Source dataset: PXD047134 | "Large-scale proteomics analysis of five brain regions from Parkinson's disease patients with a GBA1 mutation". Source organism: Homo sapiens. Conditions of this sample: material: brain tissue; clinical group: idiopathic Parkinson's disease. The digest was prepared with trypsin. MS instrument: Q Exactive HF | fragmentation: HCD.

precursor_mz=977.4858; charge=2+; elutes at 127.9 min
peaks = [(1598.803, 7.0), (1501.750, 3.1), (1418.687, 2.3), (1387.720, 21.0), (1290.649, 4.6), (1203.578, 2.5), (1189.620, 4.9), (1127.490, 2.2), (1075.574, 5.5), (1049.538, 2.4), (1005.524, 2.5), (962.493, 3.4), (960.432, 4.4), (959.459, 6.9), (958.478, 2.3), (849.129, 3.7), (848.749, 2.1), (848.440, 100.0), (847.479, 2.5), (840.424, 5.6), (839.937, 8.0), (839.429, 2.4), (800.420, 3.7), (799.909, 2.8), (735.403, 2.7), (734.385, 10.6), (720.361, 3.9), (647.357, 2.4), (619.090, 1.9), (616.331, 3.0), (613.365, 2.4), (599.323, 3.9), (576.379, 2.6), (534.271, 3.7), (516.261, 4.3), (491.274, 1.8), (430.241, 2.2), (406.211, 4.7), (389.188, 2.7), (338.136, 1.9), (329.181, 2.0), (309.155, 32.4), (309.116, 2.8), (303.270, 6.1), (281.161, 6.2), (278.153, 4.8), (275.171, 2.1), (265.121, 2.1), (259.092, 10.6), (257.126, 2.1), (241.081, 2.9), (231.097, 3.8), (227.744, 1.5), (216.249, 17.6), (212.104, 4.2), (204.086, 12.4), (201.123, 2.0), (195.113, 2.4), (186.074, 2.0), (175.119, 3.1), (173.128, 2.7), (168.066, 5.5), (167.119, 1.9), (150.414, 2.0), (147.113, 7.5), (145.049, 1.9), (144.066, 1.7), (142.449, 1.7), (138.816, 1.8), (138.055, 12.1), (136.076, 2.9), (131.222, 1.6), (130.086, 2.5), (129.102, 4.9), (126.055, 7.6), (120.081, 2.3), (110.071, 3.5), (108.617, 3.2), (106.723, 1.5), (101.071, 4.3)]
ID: EEPPNPTNVEISLQQMK, probability 99%
Mods: none
Molecular formula: C83H136N22O30S
Calculated monoisotopic mass: 1952.9513 Da
Precursor error: +2.9 ppm
Explained intensity: 63%
Cleavages seen: 14 of 16
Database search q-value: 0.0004
From protein: Tropomodulin-2 (TMOD2, Q9NZR1)
Protein positions: 177-193
Protein's organism: Homo sapiens
Measured neutral mass: 1952.957 Da
Peptide ends: one end was not made by the enzyme
Labelled peaks: {"imm(Q)": 101.071, "y1-18": 129.102, "y1-17": 130.086, "y1": 147.113, "internal PP-28": 167.119, "internal IS-28": 173.128, "internal PP": 195.113, "internal IS": 201.123, "internal PN": 212.104, "a2": 231.097, "b2-18": 241.081, "internal QQ": 257.126, "b2": 259.092, "y2": 278.153, "internal PPN": 309.155, "internal SLQ": 329.181, "b3-18": 338.136, "y3-17": 389.188, "y3": 406.211, "y4-18": 516.261, "y4": 534.271, "y5": 647.357, "y6": 734.385, "y14^2+": 799.909, "y15-18^2+": 839.429, "y15-17^2+": 839.937, "y7": 847.479, "y15^2+": 848.440, "b9-18": 960.432, "y9": 1075.574, "y10": 1189.620, "y11": 1290.649, "y12": 1387.720, "y13": 1501.750, "y14": 1598.803}